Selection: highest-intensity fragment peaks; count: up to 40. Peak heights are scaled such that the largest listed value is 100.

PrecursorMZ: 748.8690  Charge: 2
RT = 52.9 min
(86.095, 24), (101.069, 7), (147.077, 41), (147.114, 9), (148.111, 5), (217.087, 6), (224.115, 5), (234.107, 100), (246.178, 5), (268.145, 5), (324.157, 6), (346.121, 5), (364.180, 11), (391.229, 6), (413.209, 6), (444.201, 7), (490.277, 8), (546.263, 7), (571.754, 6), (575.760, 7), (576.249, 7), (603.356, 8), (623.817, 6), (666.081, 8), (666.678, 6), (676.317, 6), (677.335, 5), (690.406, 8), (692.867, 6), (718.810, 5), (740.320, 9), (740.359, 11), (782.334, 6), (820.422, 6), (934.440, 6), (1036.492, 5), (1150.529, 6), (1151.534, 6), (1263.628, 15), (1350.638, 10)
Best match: RYGILSTEDDISQ, 0.90
Elemental formula: C63H101N17O25
Calculated mass: 1495.7155 Da
Mass error: +5.3 ppm
Intensity explained: 61%
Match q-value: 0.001
Protein match: Small ribosomal subunit protein uS4 (rpsD, I3R8A8)
Location: 81-93
Organism: Haloferax mediterranei
Neutral mass: 1495.723 Da
Fragment annotation:
86.095: imm(L/I)
101.069: imm(Q)
147.077: y1
234.107: y2
346.121: int TED
444.201: y4-H2O
490.277: b4
603.356: b5
690.406: b6
740.359: parent-NH3++
1150.529: b10
1151.534: b10 13C
1263.628: b11
1350.638: b12

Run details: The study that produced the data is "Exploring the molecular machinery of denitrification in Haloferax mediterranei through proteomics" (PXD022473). The sample was sourced from Haloferax mediterranei ATCC 33500. Sample details: strain: R-4 (ATCC 33500); material: membrane fraction (detergent micelles); genotype: wild type; treatment: anaerobic with 50 mM nitrate (denitrifying); time: 6 days anaerobic incubation; medium: 20% salt water with 0.5% yeast extract; extract: Triton X-100 solubilised membrane proteins; method: reversed-phase peptide LC, positive ESI QTOF, Auto MS/MS. Proteolysis: trypsin. MS2 fragmentation method: CID.